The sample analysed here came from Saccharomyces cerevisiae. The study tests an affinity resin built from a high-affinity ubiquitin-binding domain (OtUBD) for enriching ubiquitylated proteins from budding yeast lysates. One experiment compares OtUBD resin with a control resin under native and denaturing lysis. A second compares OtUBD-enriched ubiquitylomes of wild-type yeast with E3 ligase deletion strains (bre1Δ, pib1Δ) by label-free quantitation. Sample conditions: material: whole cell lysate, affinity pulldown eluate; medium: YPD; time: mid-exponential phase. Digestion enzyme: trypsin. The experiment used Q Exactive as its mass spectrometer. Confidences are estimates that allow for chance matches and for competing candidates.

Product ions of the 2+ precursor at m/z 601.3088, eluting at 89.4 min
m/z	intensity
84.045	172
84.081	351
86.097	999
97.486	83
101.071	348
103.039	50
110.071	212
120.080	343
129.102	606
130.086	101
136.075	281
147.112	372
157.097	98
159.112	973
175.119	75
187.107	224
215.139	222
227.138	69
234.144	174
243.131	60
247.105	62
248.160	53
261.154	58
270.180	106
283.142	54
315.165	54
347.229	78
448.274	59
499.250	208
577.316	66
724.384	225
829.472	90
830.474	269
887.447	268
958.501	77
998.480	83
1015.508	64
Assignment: SVQYFETLSK
Confidence in the match: 99%
Theoretical neutral mass: 1200.6027 Da | Mass error: +0.3 ppm | Matched intensity: 82% | Bond coverage: 8 of 9 | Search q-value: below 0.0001 | Protein match: Protein ECM30 (ECM30, Q06673) | Protein positions: 942-951 | Organism: Saccharomyces cerevisiae | Neutral mass: 1200.603 Da | Order not shown by the fragments: S1-V2
Labelled peaks:
immonium E-H2O	84.05
immonium K-NH3	84.08
immonium L/I	86.10
immonium Q	101.07
immonium F	120.08
y1-H2O	129.10
y1-NH3	130.09
immonium Y	136.08
y1	147.11
a2	159.11
b2	187.11
internal-TL	215.14
y2	234.14
b3	315.17
y3	347.23
y4	448.27
y8-H2O^2	499.25
y5	577.32
y6	724.38
y7	887.45
y8-NH3	998.48
y8	1015.51